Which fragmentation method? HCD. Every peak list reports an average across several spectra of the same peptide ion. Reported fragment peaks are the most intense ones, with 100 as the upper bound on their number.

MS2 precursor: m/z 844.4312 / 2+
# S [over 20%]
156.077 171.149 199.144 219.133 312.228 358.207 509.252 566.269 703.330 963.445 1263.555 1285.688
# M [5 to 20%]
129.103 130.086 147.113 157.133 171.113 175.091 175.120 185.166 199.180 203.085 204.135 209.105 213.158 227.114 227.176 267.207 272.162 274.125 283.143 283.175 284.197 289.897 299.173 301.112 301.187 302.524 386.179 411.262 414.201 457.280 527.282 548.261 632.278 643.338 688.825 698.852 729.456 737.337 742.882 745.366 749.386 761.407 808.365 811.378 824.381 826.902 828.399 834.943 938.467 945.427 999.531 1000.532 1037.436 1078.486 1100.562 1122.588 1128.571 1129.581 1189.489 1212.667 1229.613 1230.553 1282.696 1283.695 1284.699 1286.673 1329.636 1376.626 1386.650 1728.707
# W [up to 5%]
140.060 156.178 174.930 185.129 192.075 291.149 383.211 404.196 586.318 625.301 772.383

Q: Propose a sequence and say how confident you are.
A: VVILGQDPYHGPGQAH [firm]

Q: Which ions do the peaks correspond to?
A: 156.077 y1, 171.113 LG internal, 171.149 a2, 185.166 VI-CO internal, 199.144 b2, 199.180 IL-CO internal, 209.105 y2-H2O, 213.158 VI internal, 227.114 y2, 227.176 IL internal, 283.143 PGQ internal, 284.197 ILG internal, 299.173 LGQ internal, 301.112 GQD internal, 312.228 b3, 414.201 LGQD internal, 509.252 y5, 566.269 y6, 632.278 y12++, 688.825 y13++, 703.330 y7, 745.366 y14++, 963.445 y9, 1078.486 y10, 1122.588 b10, 1189.489 y11-NH3, 1263.555 y12, 1376.626 y13

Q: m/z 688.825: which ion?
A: mz=688.825; ion=y13++; description=the last 13 residues (LGQDPYHGPGQAH), charge 2+

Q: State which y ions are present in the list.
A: y1, y2, y5, y6, y7, y9, y10, y12, y13 and y14.

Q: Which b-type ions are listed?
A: b2, b3 and b10.